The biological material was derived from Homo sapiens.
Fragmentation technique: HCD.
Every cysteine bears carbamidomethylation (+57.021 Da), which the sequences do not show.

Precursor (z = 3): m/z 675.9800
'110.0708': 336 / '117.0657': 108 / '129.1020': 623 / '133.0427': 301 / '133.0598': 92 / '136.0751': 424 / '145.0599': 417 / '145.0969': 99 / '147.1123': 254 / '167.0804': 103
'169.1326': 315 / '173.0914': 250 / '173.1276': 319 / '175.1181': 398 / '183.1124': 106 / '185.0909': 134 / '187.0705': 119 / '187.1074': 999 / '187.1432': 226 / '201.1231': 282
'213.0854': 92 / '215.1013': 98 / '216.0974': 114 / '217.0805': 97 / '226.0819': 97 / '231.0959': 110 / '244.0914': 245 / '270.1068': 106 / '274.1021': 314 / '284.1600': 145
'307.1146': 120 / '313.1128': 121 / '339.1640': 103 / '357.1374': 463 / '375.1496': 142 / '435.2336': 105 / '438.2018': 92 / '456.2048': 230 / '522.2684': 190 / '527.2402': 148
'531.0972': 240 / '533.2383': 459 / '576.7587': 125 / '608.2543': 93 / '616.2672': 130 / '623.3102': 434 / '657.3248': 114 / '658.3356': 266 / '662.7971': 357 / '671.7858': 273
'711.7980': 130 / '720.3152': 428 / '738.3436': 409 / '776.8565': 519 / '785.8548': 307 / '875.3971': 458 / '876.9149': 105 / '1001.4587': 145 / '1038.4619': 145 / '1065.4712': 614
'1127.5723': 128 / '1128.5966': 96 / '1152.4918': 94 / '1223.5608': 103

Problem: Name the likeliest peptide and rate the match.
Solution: SGETVIN(deam)TANYHDTSPYR
Reliability: confident, 99%

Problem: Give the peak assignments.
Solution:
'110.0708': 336 [Imm-H] / '117.0657': 108 [a2] / '129.1020': 623 [unassigned] / '133.0427': 301 [unassigned] / '133.0598': 92 [unassigned] / '136.0751': 424 [Imm-Y] / '145.0599': 417 [b2] / '145.0969': 99 [int. TA-CO] / '147.1123': 254 [unassigned] / '167.0804': 103 [int. SP-H2O]
'169.1326': 315 [unassigned] / '173.0914': 250 [int. TA] / '173.1276': 319 [int. TV-CO] / '175.1181': 398 [y1] / '183.1124': 106 [int. TV-H2O] / '185.0909': 134 [int. SP] / '187.0705': 119 [int. GE] / '187.1074': 999 [unassigned] / '187.1432': 226 [unassigned] / '201.1231': 282 [int. TV]
'213.0854': 92 [int. ET-H2O] / '215.1013': 98 [unassigned] / '216.0974': 114 [unassigned] / '217.0805': 97 [int. N(deam)T] / '226.0819': 97 [unassigned] / '231.0959': 110 [int. ET] / '244.0914': 245 [unassigned] / '270.1068': 106 [unassigned] / '274.1021': 314 [b3] / '284.1600': 145 [unassigned]
'307.1146': 120 [unassigned] / '313.1128': 121 [unassigned] / '339.1640': 103 [unassigned] / '357.1374': 463 [b4-H2O] / '375.1496': 142 [b4] / '435.2336': 105 [y3] / '438.2018': 92 [y7++] / '456.2048': 230 [b5-H2O] / '522.2684': 190 [y4] / '527.2402': 148 [unassigned]
'531.0972': 240 [unassigned] / '533.2383': 459 [unassigned] / '576.7587': 125 [y9++] / '608.2543': 93 [unassigned] / '616.2672': 130 [unassigned] / '623.3102': 434 [y5] / '657.3248': 114 [unassigned] / '658.3356': 266 [unassigned] / '662.7971': 357 [y11++] / '671.7858': 273 [unassigned]
'711.7980': 130 [y12-NH3++] / '720.3152': 428 [y12++] / '738.3436': 409 [y6] / '776.8565': 519 [y13++] / '785.8548': 307 [unassigned] / '875.3971': 458 [y7] / '876.9149': 105 [y15++] / '1001.4587': 145 [unassigned] / '1038.4619': 145 [y8] / '1065.4712': 614 [unassigned]
'1127.5723': 128 [unassigned] / '1128.5966': 96 [unassigned] / '1152.4918': 94 [y9] / '1223.5608': 103 [y10]

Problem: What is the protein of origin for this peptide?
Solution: Adhesion G protein-coupled receptor L1 (ADGRL1, O94910), residues 244 to 261.

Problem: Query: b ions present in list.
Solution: b2, b3 and b4.